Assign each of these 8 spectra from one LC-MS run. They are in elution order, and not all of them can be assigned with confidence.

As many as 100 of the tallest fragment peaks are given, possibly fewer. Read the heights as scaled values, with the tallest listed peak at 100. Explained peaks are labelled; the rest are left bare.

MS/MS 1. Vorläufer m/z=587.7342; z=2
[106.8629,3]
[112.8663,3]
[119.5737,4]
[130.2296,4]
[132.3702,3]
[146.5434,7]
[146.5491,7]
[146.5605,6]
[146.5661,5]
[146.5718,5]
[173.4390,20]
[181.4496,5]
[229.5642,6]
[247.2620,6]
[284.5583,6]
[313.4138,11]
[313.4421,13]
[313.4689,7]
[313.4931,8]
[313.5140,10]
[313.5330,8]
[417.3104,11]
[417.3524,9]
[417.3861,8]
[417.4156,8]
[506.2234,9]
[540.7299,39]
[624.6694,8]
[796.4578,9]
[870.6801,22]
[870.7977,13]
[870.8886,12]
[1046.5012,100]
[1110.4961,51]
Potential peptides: not identified

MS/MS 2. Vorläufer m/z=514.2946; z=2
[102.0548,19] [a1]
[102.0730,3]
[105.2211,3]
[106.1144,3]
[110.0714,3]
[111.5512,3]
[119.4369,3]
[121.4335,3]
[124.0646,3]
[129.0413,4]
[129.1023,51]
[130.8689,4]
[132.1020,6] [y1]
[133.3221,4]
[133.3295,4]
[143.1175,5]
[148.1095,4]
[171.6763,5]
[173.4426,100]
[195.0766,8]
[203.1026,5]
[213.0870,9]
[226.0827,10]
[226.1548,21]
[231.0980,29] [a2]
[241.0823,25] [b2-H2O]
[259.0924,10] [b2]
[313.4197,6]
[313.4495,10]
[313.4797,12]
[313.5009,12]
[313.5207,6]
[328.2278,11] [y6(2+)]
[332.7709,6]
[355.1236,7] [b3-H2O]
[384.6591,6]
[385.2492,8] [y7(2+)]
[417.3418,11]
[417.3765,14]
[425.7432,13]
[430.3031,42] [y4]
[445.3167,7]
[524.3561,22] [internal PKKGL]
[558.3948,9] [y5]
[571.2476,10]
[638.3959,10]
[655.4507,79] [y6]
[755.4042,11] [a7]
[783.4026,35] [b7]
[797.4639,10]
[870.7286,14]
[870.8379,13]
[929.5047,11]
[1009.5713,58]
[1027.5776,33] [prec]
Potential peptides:
1. EENPKKGLL, probability 0.98
Mass error: +3.6 ppm; Cleavages seen: 6 of 8; Taxon: Homo sapiens

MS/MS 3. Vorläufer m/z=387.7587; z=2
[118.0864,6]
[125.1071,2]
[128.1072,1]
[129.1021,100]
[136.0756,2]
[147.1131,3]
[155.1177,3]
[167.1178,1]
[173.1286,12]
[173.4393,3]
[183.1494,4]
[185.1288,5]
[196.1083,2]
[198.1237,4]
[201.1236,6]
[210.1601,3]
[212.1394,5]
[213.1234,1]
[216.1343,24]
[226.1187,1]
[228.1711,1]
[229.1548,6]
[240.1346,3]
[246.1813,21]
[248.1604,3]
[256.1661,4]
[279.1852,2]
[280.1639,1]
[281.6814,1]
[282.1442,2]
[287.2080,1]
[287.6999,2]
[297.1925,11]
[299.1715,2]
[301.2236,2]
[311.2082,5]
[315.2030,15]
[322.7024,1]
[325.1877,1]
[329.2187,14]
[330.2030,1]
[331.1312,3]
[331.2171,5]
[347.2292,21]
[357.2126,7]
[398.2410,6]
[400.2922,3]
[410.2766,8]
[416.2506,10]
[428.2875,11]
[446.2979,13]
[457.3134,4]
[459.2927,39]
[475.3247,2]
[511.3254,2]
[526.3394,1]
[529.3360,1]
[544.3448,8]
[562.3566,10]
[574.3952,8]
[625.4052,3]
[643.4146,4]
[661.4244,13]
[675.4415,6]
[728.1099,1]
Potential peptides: unassigned

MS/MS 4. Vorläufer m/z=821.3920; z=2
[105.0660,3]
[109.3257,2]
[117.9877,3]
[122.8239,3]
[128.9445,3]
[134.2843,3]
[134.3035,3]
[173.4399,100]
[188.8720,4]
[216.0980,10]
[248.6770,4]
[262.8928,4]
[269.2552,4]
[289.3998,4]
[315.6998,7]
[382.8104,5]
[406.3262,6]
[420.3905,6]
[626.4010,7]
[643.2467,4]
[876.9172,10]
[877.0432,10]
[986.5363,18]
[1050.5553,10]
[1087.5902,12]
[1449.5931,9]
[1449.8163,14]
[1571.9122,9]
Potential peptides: unknown

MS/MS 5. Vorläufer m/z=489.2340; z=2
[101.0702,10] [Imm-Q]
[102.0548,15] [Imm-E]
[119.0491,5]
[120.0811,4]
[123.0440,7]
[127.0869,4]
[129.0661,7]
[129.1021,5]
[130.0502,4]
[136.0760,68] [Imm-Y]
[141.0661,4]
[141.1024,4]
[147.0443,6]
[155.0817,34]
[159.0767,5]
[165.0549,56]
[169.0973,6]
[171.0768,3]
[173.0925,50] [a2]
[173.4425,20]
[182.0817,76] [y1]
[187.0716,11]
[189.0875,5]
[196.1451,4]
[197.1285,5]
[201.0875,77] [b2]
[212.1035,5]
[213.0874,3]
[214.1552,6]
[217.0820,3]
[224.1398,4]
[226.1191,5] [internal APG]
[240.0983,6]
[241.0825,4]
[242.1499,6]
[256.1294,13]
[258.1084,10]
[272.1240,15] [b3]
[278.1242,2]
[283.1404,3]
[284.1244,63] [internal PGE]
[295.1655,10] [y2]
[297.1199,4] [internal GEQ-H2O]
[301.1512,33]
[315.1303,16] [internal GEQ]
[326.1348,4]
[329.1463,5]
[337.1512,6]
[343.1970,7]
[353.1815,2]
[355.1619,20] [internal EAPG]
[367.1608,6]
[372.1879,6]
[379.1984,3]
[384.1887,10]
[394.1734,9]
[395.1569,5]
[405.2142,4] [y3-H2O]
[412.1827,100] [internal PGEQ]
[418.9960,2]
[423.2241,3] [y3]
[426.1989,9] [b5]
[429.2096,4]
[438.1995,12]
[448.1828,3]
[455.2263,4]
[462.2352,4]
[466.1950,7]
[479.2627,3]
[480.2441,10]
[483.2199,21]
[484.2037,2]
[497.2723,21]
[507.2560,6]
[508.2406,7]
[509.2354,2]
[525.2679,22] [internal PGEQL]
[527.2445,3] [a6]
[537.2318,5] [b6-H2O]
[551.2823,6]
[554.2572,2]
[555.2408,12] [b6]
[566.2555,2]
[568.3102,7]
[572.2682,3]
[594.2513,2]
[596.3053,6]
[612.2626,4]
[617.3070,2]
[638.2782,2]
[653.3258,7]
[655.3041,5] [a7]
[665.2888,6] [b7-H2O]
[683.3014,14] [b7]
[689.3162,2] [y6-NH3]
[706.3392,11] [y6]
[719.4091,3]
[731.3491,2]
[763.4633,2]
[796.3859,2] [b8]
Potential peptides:
1. AEAPGEQLY, probability 0.95
Mass error: +3.3 ppm; Cleavages seen: 6 of 8; Taxon: Homo sapiens

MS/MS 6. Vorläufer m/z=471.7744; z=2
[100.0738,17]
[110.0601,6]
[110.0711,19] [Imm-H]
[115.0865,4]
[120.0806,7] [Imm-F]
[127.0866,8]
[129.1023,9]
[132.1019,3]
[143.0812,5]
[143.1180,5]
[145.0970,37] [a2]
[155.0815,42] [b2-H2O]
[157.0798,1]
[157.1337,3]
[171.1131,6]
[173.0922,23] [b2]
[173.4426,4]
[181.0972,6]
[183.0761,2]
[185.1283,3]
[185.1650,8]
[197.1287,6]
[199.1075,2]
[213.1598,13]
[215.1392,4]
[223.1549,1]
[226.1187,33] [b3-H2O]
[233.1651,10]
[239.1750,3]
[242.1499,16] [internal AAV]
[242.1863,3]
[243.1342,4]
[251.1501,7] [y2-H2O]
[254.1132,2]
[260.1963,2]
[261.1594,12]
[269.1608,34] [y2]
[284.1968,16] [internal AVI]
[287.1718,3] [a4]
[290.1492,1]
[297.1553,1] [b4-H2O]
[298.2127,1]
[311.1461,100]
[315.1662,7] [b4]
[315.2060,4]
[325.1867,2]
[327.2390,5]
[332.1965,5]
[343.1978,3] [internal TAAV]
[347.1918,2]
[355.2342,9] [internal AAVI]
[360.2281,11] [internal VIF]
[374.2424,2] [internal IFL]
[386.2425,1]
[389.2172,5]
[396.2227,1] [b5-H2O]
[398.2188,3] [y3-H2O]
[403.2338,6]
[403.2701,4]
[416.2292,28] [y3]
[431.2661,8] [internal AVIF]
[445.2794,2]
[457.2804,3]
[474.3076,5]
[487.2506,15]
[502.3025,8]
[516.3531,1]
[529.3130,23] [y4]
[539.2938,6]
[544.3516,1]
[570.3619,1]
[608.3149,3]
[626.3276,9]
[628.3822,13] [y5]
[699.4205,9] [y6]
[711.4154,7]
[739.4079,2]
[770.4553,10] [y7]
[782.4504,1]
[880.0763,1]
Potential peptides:
1. ATAAVIFLH, probability 0.98
Mass error: +0.8 ppm; Cleavages seen: 6 of 8; Taxon: Homo sapiens

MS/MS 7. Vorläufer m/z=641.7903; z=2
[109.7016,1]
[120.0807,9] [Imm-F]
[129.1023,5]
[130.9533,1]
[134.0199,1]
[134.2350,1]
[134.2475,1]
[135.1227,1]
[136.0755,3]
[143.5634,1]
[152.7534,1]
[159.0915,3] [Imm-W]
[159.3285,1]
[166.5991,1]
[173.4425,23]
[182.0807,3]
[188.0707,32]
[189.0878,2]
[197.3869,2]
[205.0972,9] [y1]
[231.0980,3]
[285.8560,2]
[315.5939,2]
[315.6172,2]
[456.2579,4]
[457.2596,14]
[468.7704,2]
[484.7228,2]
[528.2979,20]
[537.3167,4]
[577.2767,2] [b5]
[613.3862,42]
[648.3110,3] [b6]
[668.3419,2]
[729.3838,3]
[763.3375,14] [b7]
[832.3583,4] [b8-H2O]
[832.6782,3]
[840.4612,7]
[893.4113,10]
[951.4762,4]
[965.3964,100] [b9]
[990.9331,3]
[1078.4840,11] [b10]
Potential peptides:
1. REFGSADSDLW, probability 0.95
Mass error: +2.7 ppm; Cleavages seen: 5 of 10; Taxon: Homo sapiens

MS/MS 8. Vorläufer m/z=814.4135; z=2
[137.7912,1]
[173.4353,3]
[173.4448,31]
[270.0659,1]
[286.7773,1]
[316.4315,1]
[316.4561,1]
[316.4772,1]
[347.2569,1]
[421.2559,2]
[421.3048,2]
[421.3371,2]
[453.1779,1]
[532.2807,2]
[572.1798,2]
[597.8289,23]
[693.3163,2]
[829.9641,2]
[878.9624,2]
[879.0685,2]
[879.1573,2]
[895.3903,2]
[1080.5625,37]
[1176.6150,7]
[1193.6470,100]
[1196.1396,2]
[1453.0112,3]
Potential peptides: none found

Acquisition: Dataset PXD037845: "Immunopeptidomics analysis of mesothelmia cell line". The sample originates from Homo sapiens. These are peptides measured without any protease digest. Data acquired on Orbitrap Fusion.